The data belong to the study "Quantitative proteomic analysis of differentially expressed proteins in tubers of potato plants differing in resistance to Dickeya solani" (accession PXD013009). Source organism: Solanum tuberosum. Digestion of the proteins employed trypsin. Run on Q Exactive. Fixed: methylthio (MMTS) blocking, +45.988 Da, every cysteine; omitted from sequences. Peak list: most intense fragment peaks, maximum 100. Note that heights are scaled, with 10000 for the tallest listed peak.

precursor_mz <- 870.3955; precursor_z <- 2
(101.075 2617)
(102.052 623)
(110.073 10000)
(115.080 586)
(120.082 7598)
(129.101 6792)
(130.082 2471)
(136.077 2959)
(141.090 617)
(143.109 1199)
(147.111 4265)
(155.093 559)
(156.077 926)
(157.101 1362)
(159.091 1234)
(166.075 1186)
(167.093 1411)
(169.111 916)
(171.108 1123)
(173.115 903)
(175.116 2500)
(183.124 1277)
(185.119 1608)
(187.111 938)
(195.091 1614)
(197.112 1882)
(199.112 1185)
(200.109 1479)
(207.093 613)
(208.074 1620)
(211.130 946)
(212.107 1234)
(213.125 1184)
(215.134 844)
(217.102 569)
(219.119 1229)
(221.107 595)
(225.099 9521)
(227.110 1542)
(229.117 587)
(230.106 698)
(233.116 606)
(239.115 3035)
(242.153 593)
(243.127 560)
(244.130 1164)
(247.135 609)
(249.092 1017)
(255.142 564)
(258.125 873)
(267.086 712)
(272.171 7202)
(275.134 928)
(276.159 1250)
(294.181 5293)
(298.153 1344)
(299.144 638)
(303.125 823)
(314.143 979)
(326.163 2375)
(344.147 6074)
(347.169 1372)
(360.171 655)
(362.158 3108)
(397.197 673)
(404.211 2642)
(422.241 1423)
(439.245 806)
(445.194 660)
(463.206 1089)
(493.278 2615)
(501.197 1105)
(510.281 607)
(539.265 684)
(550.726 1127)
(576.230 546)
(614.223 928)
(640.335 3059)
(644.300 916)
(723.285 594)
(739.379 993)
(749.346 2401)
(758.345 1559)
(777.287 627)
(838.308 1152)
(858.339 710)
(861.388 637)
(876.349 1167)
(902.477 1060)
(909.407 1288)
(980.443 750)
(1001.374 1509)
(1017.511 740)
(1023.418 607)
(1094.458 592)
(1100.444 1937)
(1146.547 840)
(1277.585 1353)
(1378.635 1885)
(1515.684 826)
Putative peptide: SHHTMEDYVFAQFK (99%)
Intensity explained: 53% | Backbone bonds with an ion: 12 of 13 | Neutral mass: 1738.776 Da | Order not shown by the fragments: S1-H2
Assignments: [(110.073, "imm H"), (225.099, "b2"), (120.082, "imm F"), (129.101, "y1-H2O"), (344.147, "b3-H2O"), (294.181, "y2"), (147.111, "y1"), (362.158, "b3"), (640.335, "y5"), (239.115, "int(HT)"), (136.077, "imm Y"), (493.278, "y4"), (749.346, "y12-H2O++"), (1100.444, "b9"), (1378.635, "y11"), (758.345, "y12++"), (1001.374, "b8"), (422.241, "y3"), (347.169, "int(FAQ)"), (1277.585, "y10"), (838.308, "b7"), (550.726, "b9++"), (501.197, "b8++"), (463.206, "b4"), (902.477, "y7"), (1146.547, "y9"), (1515.684, "y12"), (1017.511, "y8"), (445.194, "b4-H2O"), (861.388, "prec-H2O++"), (723.285, "b6"), (576.230, "b5-H2O")]